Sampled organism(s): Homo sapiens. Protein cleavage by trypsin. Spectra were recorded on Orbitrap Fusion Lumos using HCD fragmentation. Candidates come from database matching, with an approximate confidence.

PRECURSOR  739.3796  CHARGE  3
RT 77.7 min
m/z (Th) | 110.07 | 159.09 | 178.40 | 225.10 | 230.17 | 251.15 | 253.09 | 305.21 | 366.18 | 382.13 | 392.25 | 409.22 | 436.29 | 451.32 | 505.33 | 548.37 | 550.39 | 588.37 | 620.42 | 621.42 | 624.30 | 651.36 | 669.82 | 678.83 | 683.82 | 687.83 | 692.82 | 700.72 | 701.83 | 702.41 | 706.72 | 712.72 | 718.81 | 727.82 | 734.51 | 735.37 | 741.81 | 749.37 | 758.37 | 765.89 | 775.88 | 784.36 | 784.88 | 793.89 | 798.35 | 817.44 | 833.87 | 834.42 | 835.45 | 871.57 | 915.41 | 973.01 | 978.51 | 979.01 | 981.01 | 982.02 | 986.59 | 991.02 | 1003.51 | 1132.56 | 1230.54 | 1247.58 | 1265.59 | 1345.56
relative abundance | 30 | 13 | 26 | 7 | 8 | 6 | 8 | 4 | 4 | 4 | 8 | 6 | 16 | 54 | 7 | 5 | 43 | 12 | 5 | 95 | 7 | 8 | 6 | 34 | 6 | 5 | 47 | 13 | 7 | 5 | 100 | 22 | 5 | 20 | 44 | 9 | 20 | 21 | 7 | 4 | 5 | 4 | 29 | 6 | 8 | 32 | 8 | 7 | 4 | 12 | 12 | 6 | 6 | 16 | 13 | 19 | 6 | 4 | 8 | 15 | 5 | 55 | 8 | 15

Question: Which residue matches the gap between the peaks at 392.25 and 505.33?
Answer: The step is 113.08; leucine or isoleucine (L/I) has residue mass 113.08 and matches it.

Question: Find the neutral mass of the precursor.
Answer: 2215.117 Da, i.e. (m/z − 1.00728) × 3.

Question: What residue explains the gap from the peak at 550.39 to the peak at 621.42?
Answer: They sit 71.03 apart, and that matches alanine (A) (residue mass 71.04).

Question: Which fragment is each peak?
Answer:
mz,ion
451.32,y1 +K(+304.21)
550.39,y2 +V
621.42,y3 +A
734.51,y4 +L
871.57,y5 +H
436.29,y5++
986.59,y6 +D
651.36,y8++ +WE
765.89,y10++ +ND
392.25,b1 +(+304.21)-S
505.33,b2 +L
915.41,b5 +T(+79.97)ND
1230.54,b7 +WE
1345.56,b8 +D
741.81,b9++ +H
798.35,b10++ +L
833.87,b11++ +A
588.37,b3-H3PO4
702.41,b4-H3PO4
817.44,b5-H3PO4
1003.51,b6-H3PO4
1132.56,b7-H3PO4
1247.58,b8-H3PO4
692.82,b9-H3PO4++
749.37,b10-H3PO4++
784.88,b11-H3PO4++
834.42,b12-H3PO4++
706.72,p-H3PO4+++
225.10,DH-CO internal
251.15,HL internal
253.09,DH internal
366.18,DHL internal
382.13,EDH internal
110.07,H immonium
159.09,W immonium
305.21,whole tag

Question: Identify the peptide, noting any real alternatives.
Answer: (+304.21)-SLT(+79.97)NDWEDHLAVK(+304.21) (confidence 98%)

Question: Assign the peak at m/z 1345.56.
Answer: The peak at m/z 1345.56 is b8: the first 8 residues (SLTNDWED), charge 1+.